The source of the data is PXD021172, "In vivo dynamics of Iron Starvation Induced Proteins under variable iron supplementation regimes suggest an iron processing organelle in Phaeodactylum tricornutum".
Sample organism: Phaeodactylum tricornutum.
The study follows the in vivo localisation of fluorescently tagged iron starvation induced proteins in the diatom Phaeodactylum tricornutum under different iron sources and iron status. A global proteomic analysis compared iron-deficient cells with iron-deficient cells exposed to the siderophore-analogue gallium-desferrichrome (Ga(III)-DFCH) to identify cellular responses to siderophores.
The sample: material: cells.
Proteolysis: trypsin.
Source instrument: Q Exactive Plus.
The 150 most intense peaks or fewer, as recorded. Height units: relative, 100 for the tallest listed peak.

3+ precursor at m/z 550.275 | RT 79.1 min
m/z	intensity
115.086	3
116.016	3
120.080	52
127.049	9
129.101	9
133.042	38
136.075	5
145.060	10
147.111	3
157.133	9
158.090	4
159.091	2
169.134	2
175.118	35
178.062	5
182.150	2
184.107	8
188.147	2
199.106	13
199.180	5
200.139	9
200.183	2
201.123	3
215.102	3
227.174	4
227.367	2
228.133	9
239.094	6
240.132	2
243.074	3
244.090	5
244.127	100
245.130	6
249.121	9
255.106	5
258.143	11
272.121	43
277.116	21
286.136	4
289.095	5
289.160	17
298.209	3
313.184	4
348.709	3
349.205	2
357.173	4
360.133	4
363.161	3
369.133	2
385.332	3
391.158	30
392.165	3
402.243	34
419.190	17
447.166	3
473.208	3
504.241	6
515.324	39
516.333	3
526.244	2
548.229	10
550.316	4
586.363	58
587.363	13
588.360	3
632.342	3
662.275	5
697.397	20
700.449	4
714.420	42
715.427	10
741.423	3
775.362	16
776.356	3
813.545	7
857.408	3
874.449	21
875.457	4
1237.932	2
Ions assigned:
  244.127 a2
  586.363 y5
  120.080 imm F
  272.121 b2
  714.420 y6
  515.324 y4
  133.042 imm C(cam)
  175.118 y1
  402.243 y3
  391.158 internal FEN
  874.449 y7
  277.116 internal FE
  697.397 y6-NH3
  289.160 y2
  419.190 b3
  775.362 b6
  587.363 y5 13C
  145.060 a1
  715.427 y6 13C
  548.229 b4
  228.133 internal NL
  200.139 internal NL-CO
  249.121 internal FE-CO
  245.130 a2 13C
  504.241 internal FENL
  662.275 b5
  244.090 internal EN
  199.180 internal LI-CO
  289.095 internal C(cam)Q
  227.174 internal LI
  360.133 internal C(cam)QA
  875.457 y7 13C
  357.173 internal ENL
  313.184 internal QAL
  158.090 y1-NH3
  392.165 internal FEN 13C
  298.209 internal ALI
  349.205 y6-NH3²⁺
Potential peptides:
#1 (cam)-DVFENLC(cam)QALINR, probability 0.50
#2 D(cam)VFENLC(cam)QALINR, probability 0.20
The doubt is over which residue is modified.